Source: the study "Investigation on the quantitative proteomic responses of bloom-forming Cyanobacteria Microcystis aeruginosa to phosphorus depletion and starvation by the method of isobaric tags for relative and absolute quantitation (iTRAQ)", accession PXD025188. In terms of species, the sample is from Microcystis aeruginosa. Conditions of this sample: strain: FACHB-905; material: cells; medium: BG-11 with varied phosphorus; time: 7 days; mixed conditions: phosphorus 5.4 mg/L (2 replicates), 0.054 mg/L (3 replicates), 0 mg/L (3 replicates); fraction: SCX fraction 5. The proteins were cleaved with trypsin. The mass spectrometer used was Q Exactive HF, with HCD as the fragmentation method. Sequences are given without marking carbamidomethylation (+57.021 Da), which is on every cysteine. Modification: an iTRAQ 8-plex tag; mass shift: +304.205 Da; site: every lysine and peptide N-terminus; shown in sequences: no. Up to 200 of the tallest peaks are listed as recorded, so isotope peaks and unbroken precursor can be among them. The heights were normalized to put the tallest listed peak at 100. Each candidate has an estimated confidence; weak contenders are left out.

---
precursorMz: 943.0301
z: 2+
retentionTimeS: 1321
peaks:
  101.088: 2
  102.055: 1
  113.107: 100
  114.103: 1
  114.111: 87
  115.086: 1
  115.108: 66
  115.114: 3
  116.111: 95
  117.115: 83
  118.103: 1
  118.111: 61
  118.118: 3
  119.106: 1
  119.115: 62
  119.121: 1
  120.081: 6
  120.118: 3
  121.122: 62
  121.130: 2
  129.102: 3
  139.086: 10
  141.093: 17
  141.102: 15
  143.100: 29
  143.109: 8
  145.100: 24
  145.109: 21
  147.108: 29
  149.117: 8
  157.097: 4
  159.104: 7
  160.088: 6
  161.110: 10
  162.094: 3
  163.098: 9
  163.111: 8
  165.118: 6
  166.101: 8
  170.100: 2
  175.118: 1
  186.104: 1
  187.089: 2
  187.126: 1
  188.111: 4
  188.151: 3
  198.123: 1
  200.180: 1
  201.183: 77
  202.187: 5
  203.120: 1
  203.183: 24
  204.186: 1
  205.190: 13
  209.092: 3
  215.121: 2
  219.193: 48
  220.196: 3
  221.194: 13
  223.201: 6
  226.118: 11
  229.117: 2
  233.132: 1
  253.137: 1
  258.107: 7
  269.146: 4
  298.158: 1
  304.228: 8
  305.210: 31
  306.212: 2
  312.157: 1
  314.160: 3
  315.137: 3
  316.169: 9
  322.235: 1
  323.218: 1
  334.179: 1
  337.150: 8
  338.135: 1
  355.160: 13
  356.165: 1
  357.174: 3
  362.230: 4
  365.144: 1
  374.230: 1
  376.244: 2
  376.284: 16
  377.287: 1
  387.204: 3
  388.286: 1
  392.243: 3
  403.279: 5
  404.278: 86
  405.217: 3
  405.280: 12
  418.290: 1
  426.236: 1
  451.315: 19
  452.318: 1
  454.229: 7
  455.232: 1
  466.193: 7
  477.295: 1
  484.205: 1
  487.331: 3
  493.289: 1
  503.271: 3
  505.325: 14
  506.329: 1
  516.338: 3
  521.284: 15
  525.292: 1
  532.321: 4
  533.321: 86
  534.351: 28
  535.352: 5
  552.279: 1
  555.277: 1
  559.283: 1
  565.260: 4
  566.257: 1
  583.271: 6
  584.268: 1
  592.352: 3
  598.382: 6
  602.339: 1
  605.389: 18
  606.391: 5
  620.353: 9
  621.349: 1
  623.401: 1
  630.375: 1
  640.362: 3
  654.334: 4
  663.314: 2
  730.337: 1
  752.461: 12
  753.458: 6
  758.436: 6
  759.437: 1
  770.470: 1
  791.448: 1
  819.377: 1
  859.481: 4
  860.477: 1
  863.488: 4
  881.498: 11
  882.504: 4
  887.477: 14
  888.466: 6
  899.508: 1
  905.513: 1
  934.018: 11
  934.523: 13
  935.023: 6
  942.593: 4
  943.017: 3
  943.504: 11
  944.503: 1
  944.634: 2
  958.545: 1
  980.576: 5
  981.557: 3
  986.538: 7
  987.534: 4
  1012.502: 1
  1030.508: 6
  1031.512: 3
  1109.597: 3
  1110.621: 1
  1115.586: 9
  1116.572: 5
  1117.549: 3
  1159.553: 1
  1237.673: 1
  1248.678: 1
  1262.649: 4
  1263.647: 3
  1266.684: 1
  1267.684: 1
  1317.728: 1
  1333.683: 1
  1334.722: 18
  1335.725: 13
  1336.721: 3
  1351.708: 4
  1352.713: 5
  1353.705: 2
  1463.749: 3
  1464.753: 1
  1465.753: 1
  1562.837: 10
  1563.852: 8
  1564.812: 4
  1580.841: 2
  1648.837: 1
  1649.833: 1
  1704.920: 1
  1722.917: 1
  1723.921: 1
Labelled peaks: 451.32 is y1 +K, 623.40 is y3 +AT, 770.47 is y4 +F, 899.51 is y5 +E, 1352.71 is y9, 404.28 is b1 +V, 533.32 is b2 +E, 630.38 is b3 +P, 758.44 is b4 +Q, 887.48 is b5 +E, 986.54 is b6 +V, 1115.59 is b7 +E, 1262.65 is b8 +F, 1333.68 is b9 +A, 534.35 is y2-H2O, 605.39 is y3-H2O, 752.46 is y4-H2O, 881.50 is y5-H2O, 980.58 is y6-H2O, 981.56 is y6-NH3, 1109.60 is y7-H2O, 1237.67 is y8-H2O, 1334.72 is y9-H2O, 1463.75 is y10-H2O, 376.28 is a1, 505.33 is a2, 859.48 is a5, 958.55 is a6, 934.02 is prec-H2O++, 337.15 is internal EPQ-H2O, 355.16 is internal EPQ, 357.17 is internal QEV, 454.23 is internal PQEV, 583.27 is internal PQEVE, 730.34 is internal PQEVEF, 102.06 is imm E, 305.21 is whole tag, 113.11 is reporter ion, 114.10 is reporter ion, 114.11 is reporter ion, 115.11 is reporter ion, 115.11 is reporter ion, 116.11 is reporter ion, 117.12 is reporter ion, 118.10 is reporter ion, 118.11 is reporter ion, 118.12 is reporter ion, 119.11 is reporter ion, 119.12 is reporter ion, 119.12 is reporter ion, 120.12 is reporter ion, 121.12 is reporter ion, 306.21 is whole tag isotope, 356.17 is internal EPQ isotope, 377.29 is a1 isotope, 405.28 is b1 isotope, 452.32 is y1 isotope, 455.23 is internal PQEV isotope, 506.33 is a2 isotope, 535.35 is y2-H2O isotope, 606.39 is y3-H2O isotope, 759.44 is b4 isotope, 860.48 is a5 isotope, 882.50 is y5-H2O isotope, 934.52 is prec-H2O++ isotope, 935.02 is prec-H2O++ 2nd isotope, 987.53 is b6 isotope, 1263.65 is b8 isotope, 1335.73 is y9-H2O isotope, 1336.72 is y9-H2O 2nd isotope, 1353.71 is y9 isotope, 1464.75 is y10-H2O isotope, 1465.75 is y10-H2O 2nd isotope
Proposed peptide: VEPQEVEFATK
Match confidence: very strong
Modifications: only the fixed ones; Precursor error: +0.1 ppm; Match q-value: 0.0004; Protein match: Uncharacterized protein (MAE_15680, B0JV56); Location: 88-98; Precursor neutral mass: 1884.046 Da